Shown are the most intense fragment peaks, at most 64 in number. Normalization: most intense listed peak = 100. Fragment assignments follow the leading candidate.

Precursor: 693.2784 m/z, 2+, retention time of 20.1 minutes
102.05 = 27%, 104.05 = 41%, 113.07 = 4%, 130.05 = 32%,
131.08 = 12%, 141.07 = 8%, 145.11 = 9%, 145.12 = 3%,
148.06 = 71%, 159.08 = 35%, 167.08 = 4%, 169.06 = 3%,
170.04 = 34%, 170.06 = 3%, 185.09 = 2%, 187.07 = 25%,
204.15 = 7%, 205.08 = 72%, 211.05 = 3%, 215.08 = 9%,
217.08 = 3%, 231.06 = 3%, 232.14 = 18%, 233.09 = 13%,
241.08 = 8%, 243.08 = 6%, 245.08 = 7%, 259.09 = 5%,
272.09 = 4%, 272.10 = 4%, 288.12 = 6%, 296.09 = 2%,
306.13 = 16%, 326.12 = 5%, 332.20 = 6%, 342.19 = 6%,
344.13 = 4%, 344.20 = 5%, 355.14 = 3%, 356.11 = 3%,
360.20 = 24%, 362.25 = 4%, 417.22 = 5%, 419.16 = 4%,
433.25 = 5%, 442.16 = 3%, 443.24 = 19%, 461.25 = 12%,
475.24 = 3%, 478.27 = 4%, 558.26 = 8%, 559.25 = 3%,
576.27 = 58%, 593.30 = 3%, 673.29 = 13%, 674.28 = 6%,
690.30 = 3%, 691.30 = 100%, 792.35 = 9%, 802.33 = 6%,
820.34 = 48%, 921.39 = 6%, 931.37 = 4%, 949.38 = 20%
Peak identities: y(1) +E at 148.06, y(2) +G at 205.08, y(3) +T at 306.13, b(1) +[iTRAQ4plex]-S at 232.14, b(2) +Q at 360.20, b(3) +T at 461.25, b(4) +D at 576.27, b(5) +D at 691.30, b(6) +E at 820.34, b(7) +E at 949.38, y(1)-18 at 130.05, y(2)-18 at 187.07, y(3)-18 at 288.12, y(4)-18 at 419.16, b(2)-18 at 342.19, b(3)-18 at 443.24, b(4)-18 at 558.26, b(4)-17 at 559.25, b(5)-18 at 673.29, b(5)-17 at 674.28, b(6)-18 at 802.33, b(7)-18 at 931.37, a(1) at 204.15, a(2) at 332.20, a(3) at 433.25, a(6) at 792.35, a(7) at 921.39, internal TG-28 at 131.08, internal TG-18 at 141.07, internal TG at 159.08, internal MT-18 at 215.08, internal TD at 217.08, internal DD at 231.06, internal MT at 233.09, internal EE-18 at 241.08, internal DE at 245.08, internal EE at 259.09, imm. E at 102.05, imm. M at 104.05
Candidate peptides:
1. [iTRAQ4plex]-SQTDDEEMTGE - 99%
Precursor error: +0.0 ppm | Intensity explained: 86% | Bond coverage: 10 of 10 | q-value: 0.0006 | Protein: KxDL motif-containing protein 1 (KXD1, Q9BQD3) | Observed mass: 1384.542 Da | Order not fixed by the main ion series: none

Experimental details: Origin (species): Homo sapiens. Sample details: strain: HCT116; material: cells; health: colorectal cancer; itraq mix: metastatic clone (116, 117) vs non-metastatic parent clone (114, 115). Digest: trypsin. Spectra were acquired on LTQ Orbitrap Velos.